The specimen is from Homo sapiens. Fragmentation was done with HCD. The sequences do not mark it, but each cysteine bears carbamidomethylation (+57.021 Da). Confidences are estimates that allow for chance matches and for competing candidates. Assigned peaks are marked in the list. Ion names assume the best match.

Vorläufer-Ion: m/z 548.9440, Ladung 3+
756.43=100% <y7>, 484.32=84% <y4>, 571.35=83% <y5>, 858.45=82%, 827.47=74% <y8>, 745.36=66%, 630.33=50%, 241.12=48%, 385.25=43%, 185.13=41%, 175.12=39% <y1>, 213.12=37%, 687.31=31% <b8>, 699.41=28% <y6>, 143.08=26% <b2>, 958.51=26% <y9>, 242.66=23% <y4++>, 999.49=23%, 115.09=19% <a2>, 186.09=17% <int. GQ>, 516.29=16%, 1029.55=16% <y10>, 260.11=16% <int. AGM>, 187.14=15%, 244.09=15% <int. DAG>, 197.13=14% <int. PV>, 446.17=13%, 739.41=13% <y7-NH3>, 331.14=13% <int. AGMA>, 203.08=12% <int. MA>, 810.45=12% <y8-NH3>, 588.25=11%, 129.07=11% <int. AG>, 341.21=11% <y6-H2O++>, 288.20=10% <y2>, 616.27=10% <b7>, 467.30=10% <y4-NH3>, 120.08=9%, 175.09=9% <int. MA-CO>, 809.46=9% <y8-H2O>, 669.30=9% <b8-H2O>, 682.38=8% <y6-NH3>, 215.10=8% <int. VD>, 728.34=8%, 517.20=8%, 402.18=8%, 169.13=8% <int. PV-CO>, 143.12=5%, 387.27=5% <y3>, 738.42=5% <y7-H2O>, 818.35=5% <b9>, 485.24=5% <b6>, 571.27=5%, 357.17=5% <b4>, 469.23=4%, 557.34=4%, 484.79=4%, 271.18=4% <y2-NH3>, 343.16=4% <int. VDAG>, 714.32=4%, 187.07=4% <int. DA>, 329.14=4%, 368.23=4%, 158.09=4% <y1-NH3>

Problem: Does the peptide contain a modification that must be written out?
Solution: No.

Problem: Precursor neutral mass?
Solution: 1643.810 Da; that is (m/z − 1.00728) times 3.

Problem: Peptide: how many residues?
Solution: Its length is 17 residues.

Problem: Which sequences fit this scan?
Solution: AAVDAGMAMAGQSPVLR, probability 99%